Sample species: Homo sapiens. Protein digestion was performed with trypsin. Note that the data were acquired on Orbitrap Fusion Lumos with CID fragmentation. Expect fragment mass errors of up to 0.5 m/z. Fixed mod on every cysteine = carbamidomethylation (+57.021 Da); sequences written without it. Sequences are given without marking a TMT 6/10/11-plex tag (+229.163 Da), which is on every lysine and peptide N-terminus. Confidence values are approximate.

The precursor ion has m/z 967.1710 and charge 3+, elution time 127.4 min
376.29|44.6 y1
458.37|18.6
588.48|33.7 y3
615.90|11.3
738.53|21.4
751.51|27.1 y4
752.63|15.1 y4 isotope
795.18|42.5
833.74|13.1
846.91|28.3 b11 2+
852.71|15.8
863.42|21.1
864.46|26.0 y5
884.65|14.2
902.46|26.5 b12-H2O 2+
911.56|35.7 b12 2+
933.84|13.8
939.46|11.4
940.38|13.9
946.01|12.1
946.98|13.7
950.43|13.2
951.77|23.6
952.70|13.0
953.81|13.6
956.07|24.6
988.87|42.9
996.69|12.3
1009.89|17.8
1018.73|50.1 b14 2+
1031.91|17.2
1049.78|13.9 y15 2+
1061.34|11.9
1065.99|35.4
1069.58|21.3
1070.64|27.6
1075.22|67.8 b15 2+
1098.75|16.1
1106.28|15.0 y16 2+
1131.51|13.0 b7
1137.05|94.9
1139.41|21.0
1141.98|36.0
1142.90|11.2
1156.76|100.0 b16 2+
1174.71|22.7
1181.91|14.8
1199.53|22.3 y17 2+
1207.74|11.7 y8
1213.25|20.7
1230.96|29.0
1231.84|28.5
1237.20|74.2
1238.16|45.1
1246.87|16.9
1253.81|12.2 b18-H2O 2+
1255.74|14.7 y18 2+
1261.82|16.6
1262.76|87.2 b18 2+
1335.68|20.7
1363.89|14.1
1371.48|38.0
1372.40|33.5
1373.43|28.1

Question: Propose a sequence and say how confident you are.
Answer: CIWLNSQFREEEITLYPDK
Confidence in the match: 0.99